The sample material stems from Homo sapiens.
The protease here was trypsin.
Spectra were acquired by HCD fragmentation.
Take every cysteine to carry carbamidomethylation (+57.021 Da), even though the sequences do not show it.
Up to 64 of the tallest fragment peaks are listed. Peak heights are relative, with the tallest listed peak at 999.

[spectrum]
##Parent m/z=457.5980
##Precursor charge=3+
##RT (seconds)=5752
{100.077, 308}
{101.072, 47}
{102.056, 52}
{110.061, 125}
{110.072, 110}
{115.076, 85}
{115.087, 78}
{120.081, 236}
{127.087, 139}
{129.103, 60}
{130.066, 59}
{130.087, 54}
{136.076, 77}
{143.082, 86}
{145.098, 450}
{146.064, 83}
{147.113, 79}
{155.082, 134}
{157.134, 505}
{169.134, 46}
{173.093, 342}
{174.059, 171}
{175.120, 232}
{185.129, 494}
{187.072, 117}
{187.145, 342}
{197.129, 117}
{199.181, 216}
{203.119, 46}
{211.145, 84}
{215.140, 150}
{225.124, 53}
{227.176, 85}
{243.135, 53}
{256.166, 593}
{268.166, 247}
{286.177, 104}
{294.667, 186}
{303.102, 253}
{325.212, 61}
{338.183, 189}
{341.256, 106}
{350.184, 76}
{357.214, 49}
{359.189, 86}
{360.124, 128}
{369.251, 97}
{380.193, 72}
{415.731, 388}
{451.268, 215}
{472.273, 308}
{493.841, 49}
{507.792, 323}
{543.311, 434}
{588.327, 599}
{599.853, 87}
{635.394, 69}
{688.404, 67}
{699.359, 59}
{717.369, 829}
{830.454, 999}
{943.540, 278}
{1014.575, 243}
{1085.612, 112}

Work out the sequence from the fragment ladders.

The precursor sits at m/z 457.5980 with charge 3+, so the neutral mass is 1369.772 Da.

Beginning at water plus a proton (19.018), read the y ions from the C-terminus:
y1 175.120: +156.102 = R
y2 338.183: +163.063 = Y
y3 451.268: +113.085 = L/I
y4 588.327: +137.059 = H
y5 717.369: +129.042 = E
y6 830.454: +113.085 = L/I
y7 943.540: +113.086 = L/I
y8 1014.575: +71.035 = A
y9 1085.612: +71.037 = A
Last y -> MH+ (whole peptide): 285.17 = tentatively V + W, order unknown

b series, N-terminal residue first, counted from a proton (1.007):
b2 173.093: +172.086 = tentatively A + T, order unknown
b3 286.177: +113.084 = L/I
b4 357.214: +71.037 = A

What the steps support is [172.086 Da]LAALLEHLYR; they leave the rest open. I and L are not distinguished.

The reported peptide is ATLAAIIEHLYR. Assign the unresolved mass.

AT accounts for the 172.086 gap (calc. 172.085).
Its calculated mass is 1369.772 Da, and the precursor gives 1369.772.

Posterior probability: 0.99
Explained peaks:
- 102.056: imm. E
- 110.072: imm. H
- 115.087: internal-AA-CO
- 136.076: imm. Y
- 143.082: internal-AA
- 145.098: a2
- 155.082: b2-H2O
- 157.134: internal-LA-CO
- 173.093: b2
- 175.120: y1
- 185.129: internal-LA
- 187.145: internal-TL-CO
- 197.129: internal-TL-H2O
- 199.181: internal-II-CO
- 215.140: internal-TL
- 225.124: internal-IE-H2O
- 227.176: internal-II
- 243.135: internal-IE
- 256.166: internal-LAA
- 268.166: b3-H2O
- 286.177: b3
- 294.667: y4++
- 338.183: y2
- 350.184: y5-H2O++
- 357.214: b4
- 359.189: y5++
- 369.251: internal-LAAI
- 380.193: internal-IEH
- 415.731: y6++
- 451.268: y3
- 472.273: y7++
- 507.792: y8++
- 543.311: y9++
- 588.327: y4
- 599.853: y10++
- 699.359: y5-H2O
- 717.369: y5
- 830.454: y6
- 943.540: y7
- 1014.575: y8
- 1085.612: y9